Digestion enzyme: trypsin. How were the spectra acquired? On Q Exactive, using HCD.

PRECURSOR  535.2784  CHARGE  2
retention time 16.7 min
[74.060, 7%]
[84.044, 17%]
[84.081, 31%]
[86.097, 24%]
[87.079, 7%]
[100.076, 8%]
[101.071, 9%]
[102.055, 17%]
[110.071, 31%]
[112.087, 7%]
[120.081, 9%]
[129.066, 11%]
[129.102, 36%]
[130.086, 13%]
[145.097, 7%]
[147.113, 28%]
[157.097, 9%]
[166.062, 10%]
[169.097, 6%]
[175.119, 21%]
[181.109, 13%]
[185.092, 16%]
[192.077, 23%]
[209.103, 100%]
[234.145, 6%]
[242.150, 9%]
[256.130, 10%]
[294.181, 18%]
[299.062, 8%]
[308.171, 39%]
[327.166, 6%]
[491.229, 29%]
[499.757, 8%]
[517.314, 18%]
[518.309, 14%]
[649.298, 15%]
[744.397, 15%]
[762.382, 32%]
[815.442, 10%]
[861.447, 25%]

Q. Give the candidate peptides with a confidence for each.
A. AHVIGTPC[+57.0215]SK
Confidence: 0.99
Next best: nothing close

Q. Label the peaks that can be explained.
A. 74.060 imm(T), 84.081 imm(K-17), 86.097 imm(L/I), 110.071 imm(H), 129.102 y1-18, 130.086 y1-17, 147.113 y1, 181.109 a2, 209.103 b2, 234.145 y2, 256.130 GTP internal, 308.171 b3, 491.229 y4, 499.757 y9(2+), 649.298 y6, 762.382 y7, 861.447 y8

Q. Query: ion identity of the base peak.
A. The peak at m/z 209.103 belongs to b2, i.e. the first 2 residues (AH), charge 1+.

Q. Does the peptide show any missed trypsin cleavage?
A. No, none.